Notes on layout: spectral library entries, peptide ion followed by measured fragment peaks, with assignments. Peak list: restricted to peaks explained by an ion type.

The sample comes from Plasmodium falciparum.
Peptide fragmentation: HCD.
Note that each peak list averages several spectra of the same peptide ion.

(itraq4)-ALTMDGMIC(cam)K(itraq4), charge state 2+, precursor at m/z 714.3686
145.109 | 31 tag ion / 188.151 | 9 a1 / 216.146 | 17 b1 /
274.188 | 5 y1-NH3 / 291.215 | 62 y1 / 301.235 | 4 a2 /
329.230 | 8 b2 / 402.284 | 6 a3 / 412.267 | 58 b3-H2O /
430.277 | 9 b3 / 433.235 | 4 y2-H2O / 434.216 | 10 y6 2+ /
451.245 | 100 y2 / 533.323 | 5 a4 / 543.307 | 5 b4-H2O /
561.317 | 11 b4 / 564.329 | 47 y3 / 676.345 | 56 b5 /
695.367 | 10 y4 / 705.364 | 17 precursor-H2O 2+ / 733.366 | 24 b6 /
752.391 | 79 y5 / 836.410 | 5 a7 / 864.405 | 11 b7 /
867.418 | 31 y6 / 977.493 | 5 b8 / 998.457 | 18 y7 /
1099.500 | 10 y8 / 1212.587 | 4 y9
Probability correct: 99%

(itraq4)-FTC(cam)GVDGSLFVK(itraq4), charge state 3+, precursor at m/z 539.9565
129.102 | 6 GV-CO internal / 133.043 | 6 immonium C(cam) / 145.061 | 2 GS internal /
145.108 | 18 tag ion / 157.098 | 3 GV internal / 173.056 | 3 DG internal /
173.129 | 4 SL-CO internal / 201.124 | 3 SL internal / 215.103 | 2 VD internal /
233.165 | 6 LF-CO internal / 242.078 | 9 DGS-H2O internal / 260.088 | 3 DGS internal /
261.160 | 2 LF internal / 264.183 | 2 a1 / 272.125 | 2 GVD internal /
291.216 | 100 y1 / 292.179 | 6 b1 / 390.285 | 61 y2 /
393.227 | 5 b2 / 525.262 | 3 a3 / 537.354 | 51 y3 /
553.258 | 8 b3 / 610.280 | 34 b4 / 650.439 | 7 y4 /
681.354 | 7 a5 / 709.349 | 17 b5 / 794.494 | 2 y6 /
824.376 | 11 b6 / 881.398 | 7 b7 / 909.523 | 3 y7 /
940.435 | 3 a8 / 950.419 | 16 b8-H2O / 968.430 | 6 b8
Probability correct: 99%